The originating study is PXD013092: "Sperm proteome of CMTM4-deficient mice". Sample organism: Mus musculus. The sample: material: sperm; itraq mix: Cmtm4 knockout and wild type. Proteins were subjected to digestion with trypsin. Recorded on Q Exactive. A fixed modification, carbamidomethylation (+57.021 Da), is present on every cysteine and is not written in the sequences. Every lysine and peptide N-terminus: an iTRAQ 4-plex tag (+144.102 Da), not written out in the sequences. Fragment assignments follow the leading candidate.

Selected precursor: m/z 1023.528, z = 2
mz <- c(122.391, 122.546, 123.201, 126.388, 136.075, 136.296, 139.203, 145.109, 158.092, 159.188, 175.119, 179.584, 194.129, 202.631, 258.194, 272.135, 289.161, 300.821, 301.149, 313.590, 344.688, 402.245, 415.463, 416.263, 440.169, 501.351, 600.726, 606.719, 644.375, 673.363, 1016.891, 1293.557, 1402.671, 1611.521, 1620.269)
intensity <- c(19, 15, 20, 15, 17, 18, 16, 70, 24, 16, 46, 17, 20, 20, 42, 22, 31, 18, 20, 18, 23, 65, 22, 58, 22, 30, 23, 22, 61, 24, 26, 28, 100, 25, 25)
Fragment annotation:
m/z 175.119: y1 +R
m/z 289.161: y2 +N
m/z 402.245: y3 +I
m/z 673.363: y6 +GVD
m/z 1402.671: y13
m/z 258.194: b1 +I
m/z 416.263: b3 +TG
m/z 644.375: b5 +LD
m/z 158.092: y1-NH3
m/z 272.135: y2-NH3
m/z 145.109: cleaved tag
Candidates, best first:
* ITGLDPAGPMFEGVDINR, 90%
PTMs: only the fixed ones; Chemical formula: C87[13C]3H144N23[15N]O28S; Calculated mass: 2045.0374 Da; Intensity explained: 52%; Bonds covered: 7 of 17; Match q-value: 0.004; Source protein: Endothelial lipase (Lipg, Q9WVG5); Species: Mus musculus